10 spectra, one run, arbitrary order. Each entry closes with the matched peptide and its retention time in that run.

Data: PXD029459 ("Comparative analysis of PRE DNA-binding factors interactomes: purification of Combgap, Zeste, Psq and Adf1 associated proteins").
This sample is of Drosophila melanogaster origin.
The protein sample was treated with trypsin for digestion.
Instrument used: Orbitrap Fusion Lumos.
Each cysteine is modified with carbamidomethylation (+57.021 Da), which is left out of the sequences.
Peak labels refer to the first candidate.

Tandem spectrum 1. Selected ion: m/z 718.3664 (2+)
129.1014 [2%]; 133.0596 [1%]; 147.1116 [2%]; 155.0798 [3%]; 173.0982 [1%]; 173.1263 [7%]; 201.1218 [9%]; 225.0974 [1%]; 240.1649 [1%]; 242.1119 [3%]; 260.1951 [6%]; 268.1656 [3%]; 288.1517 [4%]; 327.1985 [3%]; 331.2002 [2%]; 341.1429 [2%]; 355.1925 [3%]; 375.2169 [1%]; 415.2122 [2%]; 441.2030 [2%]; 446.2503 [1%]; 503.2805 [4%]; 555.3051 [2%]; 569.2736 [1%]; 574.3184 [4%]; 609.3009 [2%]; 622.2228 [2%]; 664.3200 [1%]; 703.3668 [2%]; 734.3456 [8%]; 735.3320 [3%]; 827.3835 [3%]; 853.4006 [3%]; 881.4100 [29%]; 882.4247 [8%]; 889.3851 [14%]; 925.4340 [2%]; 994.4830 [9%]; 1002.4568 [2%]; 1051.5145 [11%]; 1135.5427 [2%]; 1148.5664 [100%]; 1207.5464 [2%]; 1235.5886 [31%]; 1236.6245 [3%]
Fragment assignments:
147.1116: y1
260.1951: y2
375.2169: y3
446.2503: y4
503.2805: y5
574.3184: y6
734.3456: y7
881.4100: y8
441.2030: y8^2+
994.4830: y9
1051.5145: y10
1148.5664: y11
1235.5886: y12
201.1218: b2
288.1517: b3
555.3051: b6
129.1014: y1-H2O
609.3009: y12-H2O^2+
173.1263: a2
155.0798: internal-PG
242.1119: internal-SPG
268.1656: internal-PGI
355.1925: internal-LSPG
Peptide call: SLSPGIFCAGADLK
Posterior probability: 99%
RT: 53.2 min

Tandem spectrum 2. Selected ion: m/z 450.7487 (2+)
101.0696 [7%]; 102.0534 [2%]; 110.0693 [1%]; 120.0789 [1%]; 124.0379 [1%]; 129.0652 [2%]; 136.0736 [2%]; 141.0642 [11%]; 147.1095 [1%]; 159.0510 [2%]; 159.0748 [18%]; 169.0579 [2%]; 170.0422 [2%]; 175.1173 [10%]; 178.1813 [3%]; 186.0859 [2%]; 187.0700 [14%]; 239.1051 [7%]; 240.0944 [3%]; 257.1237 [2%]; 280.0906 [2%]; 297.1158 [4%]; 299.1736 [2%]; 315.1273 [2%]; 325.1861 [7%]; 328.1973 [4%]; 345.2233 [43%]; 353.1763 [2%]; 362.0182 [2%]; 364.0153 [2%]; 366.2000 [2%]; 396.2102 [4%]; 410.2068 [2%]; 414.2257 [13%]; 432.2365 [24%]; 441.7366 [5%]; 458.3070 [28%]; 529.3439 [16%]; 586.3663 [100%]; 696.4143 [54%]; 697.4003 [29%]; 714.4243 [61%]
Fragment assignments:
175.1173: y1
345.2233: y3
458.3070: y4
529.3439: y5
586.3663: y6
714.4243: y7
187.0700: b2
315.1273: b3
328.1973: y3-NH3
697.4003: y7-NH3
169.0579: b2-H2O
297.1158: b3-H2O
159.0748: a2
441.7366: p-H2O^2+
129.0652: internal-GA
186.0859: internal-QG
257.1237: internal-QGA
101.0696: Imm-Q
102.0534: Imm-E
Peptide call: GEQGAIGLR
Posterior probability: 99%
RT: 23.0 min

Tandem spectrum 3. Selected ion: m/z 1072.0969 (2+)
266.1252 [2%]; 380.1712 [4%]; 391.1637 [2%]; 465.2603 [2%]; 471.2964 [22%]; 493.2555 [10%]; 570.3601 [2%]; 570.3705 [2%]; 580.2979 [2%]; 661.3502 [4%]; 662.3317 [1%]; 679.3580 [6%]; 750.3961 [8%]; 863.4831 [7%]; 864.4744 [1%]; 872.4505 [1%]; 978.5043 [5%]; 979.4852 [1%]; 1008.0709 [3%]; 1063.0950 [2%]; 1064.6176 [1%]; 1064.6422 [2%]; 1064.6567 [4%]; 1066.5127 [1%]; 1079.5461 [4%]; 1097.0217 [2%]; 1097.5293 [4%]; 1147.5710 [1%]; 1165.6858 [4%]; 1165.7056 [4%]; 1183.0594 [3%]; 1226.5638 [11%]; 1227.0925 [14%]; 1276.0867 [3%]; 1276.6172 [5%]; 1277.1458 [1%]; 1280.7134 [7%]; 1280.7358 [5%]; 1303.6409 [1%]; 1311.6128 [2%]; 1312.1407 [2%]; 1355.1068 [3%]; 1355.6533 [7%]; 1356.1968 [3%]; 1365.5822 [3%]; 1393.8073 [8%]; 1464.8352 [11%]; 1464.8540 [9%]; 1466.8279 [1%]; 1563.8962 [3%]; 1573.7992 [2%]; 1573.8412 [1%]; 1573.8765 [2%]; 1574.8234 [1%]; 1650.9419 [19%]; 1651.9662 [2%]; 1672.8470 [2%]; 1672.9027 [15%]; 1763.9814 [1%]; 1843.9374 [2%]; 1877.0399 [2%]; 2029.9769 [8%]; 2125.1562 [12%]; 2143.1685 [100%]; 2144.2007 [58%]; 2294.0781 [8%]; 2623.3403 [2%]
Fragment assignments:
471.2964: y4
570.3601: y5
1064.6422: y10
1165.6858: y11
1280.7134: y12
1393.8073: y13
1464.8352: y14
1563.8962: y15
1650.9419: y16
1008.0709: y19^2+
266.1252: b3
380.1712: b4
493.2555: b5
679.3580: b7
750.3961: b8
863.4831: b9
978.5043: b10
1079.5461: b11
1573.8412: b16
1672.9027: b17
661.3502: b7-H2O
662.3317: b7-NH3
580.2979: b12-NH3^2+
465.2603: a5
1063.0950: p-H2O^2+
Peptide call: GAHNISVAIDTPQGLVVPNIK
Posterior probability: 99%
RT: 53.8 min

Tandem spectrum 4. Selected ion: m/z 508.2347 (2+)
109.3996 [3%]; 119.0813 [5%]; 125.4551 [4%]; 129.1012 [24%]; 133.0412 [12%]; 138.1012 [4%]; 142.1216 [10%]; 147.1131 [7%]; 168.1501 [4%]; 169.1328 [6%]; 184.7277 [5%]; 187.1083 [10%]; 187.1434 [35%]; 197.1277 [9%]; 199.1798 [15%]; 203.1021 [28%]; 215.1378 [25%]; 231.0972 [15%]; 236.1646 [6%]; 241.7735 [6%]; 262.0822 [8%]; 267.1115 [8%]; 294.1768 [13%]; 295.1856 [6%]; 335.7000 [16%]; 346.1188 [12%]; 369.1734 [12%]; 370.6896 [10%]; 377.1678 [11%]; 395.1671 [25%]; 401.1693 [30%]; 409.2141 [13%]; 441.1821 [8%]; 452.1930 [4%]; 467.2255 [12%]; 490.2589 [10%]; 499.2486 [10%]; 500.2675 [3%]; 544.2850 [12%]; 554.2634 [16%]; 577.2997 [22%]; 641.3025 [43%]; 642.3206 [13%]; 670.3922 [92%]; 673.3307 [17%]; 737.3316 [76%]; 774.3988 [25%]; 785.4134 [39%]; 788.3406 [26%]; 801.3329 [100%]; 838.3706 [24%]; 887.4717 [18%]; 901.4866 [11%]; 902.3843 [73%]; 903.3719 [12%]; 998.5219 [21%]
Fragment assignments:
147.1131: y1
441.1821: y3
554.2634: y4
641.3025: y5
801.3329: y6
401.1693: y6^2+
902.3843: y7
215.1378: b2
129.1012: y1-H2O
577.2997: y5-CH4SO
737.3316: y6-CH4SO
369.1734: y6-CH4SO^2+
197.1277: b2-H2O
187.1434: a2
Peptide call: LTCSLM[+15.9949]M[+15.9949]K
Posterior probability: 99%
RT: 18.9 min

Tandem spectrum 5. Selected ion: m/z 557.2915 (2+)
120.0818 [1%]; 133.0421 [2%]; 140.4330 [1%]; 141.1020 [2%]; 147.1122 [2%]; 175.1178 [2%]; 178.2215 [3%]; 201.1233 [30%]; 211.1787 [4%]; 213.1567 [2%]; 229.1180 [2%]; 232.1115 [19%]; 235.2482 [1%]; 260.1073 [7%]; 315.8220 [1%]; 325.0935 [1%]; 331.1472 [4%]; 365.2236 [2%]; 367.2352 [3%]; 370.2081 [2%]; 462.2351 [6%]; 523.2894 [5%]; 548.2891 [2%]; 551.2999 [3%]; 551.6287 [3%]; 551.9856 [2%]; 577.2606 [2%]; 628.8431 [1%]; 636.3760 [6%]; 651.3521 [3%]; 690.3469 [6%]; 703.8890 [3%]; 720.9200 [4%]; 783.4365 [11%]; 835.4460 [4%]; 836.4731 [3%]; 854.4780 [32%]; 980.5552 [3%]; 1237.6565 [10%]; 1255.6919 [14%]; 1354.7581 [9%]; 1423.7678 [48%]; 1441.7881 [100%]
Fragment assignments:
147.1122: y1
365.2236: y3
523.2894: y5
636.3760: y6
783.4365: y7
854.4780: y8
260.1073: b2
331.1472: b3
201.1233: y2-NH3
836.4731: y8-H2O
133.0421: a1
232.1115: a2
548.2891: p-H2O^2+
120.0818: Imm-F
Peptide call: CVAFIGTFAK
Posterior probability: 99%
RT: 52.4 min

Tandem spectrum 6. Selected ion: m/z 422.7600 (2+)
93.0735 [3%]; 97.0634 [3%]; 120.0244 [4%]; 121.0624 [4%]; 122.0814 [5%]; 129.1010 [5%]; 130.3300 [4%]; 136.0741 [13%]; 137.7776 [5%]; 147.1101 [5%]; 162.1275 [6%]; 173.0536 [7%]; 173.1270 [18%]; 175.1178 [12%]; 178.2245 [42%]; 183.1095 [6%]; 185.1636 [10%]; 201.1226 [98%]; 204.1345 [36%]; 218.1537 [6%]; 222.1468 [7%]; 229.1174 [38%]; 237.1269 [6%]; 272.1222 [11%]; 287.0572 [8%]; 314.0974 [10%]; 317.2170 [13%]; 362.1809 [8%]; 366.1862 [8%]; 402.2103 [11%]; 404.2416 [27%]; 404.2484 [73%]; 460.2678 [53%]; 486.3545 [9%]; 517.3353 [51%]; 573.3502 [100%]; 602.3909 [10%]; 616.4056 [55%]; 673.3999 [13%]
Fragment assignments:
147.1101: y1
204.1345: y2
317.2170: y3
404.2484: y4
517.3353: y5
616.4056: y6
229.1174: b2
129.1010: y1-H2O
201.1226: a2
Peptide call: DLVISIGK
Posterior probability: 99%
RT: 44.6 min

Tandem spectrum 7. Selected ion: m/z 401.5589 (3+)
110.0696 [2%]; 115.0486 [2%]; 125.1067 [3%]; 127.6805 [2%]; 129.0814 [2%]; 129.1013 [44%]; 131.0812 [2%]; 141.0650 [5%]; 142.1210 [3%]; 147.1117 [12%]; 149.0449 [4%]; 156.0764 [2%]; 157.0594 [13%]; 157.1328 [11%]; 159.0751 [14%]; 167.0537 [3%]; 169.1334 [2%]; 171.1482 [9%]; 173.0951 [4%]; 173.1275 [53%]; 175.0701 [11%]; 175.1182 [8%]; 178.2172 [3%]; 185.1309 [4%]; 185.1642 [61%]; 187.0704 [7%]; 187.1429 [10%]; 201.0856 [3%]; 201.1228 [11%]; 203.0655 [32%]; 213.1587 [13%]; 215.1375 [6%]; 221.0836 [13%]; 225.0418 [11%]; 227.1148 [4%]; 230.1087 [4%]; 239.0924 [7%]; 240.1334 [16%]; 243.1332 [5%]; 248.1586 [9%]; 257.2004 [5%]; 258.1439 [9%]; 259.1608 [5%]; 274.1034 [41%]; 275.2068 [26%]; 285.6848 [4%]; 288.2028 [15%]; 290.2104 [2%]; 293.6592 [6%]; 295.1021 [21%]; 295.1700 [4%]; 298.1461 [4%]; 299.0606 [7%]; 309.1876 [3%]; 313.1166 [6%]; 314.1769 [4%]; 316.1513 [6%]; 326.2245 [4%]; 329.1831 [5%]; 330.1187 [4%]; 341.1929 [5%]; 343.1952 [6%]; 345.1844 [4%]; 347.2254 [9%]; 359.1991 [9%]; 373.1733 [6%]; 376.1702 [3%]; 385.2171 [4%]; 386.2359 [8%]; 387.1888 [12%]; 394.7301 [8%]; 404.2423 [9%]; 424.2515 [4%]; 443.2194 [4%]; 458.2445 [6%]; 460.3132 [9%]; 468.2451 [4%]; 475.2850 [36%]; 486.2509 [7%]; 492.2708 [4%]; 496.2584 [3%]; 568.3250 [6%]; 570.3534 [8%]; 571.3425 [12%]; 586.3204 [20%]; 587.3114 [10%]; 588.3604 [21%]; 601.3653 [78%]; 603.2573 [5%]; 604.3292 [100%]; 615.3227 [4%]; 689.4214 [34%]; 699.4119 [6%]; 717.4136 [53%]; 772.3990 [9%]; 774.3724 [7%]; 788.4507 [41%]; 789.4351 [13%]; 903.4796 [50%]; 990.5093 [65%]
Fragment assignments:
147.1117: y1
275.2068: y2
404.2423: y3
475.2850: y4
604.3292: y5
717.4136: y6
788.4507: y7
394.7301: y7^2+
903.4796: y8
990.5093: y9
213.1587: b2
486.2509: b5
129.1013: y1-H2O
386.2359: y3-H2O
586.3204: y5-H2O
587.3114: y5-NH3
293.6592: y5-H2O^2+
699.4119: y6-H2O
468.2451: b5-H2O
185.1642: a2
159.0751: internal-DA-CO
173.1275: internal-LS-CO
175.0701: internal-SD-CO
187.0704: internal-DA
201.0856: internal-EA
201.1228: internal-LS
203.0655: internal-SD
215.1375: internal-IE-CO
240.1334: internal-EK-H2O
243.1332: internal-IE
258.1439: internal-EK
274.1034: internal-SDA
316.1513: internal-LSD
329.1831: internal-AEK
387.1888: internal-LSDA
Peptide call: VLSDAIEAEKK
Posterior probability: 99%
RT: 21.3 min

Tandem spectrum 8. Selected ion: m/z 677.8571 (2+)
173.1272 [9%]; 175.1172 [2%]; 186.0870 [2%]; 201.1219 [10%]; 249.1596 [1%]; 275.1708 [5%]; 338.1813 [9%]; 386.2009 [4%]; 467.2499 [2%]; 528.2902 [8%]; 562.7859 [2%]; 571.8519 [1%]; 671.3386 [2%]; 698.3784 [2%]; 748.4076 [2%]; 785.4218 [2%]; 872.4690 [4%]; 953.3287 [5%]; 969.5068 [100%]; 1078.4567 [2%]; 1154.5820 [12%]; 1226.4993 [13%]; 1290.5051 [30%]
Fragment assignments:
175.1172: y1
528.2902: y4
785.4218: y7
969.5068: y9
1154.5820: y11
201.1219: b2
386.2009: b4
173.1272: a2
186.0870: internal-GQ
Peptide call: TVGQPSSGLPQQR
Posterior probability: 99%
RT: 20.1 min

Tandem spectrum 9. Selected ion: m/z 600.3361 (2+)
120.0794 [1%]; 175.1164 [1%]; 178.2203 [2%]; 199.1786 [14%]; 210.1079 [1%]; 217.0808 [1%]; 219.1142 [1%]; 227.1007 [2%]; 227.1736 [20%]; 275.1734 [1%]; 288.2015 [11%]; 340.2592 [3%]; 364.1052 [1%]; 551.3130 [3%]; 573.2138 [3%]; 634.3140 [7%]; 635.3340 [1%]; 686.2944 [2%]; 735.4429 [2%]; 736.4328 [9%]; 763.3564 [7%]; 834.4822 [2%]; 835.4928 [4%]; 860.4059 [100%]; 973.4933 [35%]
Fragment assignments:
175.1164: y1
288.2015: y2
634.3140: y6
763.3564: y7
860.4059: y8
973.4933: y9
227.1736: b2
340.2592: b3
199.1786: a2
227.1007: internal-PE
573.2138: internal-PEGSSD
Peptide call: IILPEGSSDIR
Posterior probability: 99%
RT: 37.4 min

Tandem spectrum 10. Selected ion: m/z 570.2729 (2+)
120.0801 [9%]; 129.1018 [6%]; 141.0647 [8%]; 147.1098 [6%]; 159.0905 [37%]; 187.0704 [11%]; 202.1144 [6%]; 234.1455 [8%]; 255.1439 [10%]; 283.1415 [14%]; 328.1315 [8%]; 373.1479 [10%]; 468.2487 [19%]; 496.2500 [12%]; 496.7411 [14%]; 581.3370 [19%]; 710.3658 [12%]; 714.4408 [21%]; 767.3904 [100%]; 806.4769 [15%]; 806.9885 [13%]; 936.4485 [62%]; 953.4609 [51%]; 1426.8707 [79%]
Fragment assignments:
147.1098: y1
468.2487: y4
581.3370: y5
710.3658: y6
767.3904: y7
953.4609: y8
187.0704: b2
373.1479: b3
129.1018: y1-H2O
936.4485: y8-NH3
120.0801: Imm-F
159.0905: Imm-W
Peptide call: GEWGEISSFK
Posterior probability: 99%
RT: 48.4 min